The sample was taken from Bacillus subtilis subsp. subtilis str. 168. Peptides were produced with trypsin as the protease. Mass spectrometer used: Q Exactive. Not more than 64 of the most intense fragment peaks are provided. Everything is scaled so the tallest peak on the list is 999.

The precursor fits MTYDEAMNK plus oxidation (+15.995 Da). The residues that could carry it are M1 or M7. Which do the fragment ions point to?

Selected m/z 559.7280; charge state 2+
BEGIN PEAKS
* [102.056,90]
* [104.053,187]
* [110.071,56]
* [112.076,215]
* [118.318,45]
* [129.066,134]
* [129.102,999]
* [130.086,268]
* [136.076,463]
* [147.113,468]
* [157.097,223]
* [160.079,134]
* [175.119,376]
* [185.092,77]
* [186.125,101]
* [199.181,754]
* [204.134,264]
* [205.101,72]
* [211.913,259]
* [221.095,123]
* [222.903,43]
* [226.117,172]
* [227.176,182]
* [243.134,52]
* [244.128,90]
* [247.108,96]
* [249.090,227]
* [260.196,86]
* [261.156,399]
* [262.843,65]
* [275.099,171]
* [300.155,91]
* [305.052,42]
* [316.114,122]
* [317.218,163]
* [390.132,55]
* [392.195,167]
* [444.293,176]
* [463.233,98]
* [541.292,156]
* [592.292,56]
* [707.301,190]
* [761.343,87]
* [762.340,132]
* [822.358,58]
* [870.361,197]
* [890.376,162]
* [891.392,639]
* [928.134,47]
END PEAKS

ion(s): b2 at 249.090, y6 at 707.301 and y7 at 870.361 | fits: M1 | does not fit: M7. Assigned site M1: M(+15.99)TYDEAMNK.

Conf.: 99%
Interpreted peaks:
y1 147.113
y2 261.156
y3 392.195
y4 463.233
y6 707.301
y7 870.361
b2 249.090
y1-H2O 129.102
y1-NH3 130.086
y2-NH3 244.128
b2-CH4SO 185.092
a2 221.095
int DEA 316.114
imm(E) 102.056
imm(M) 104.053
imm(Y) 136.076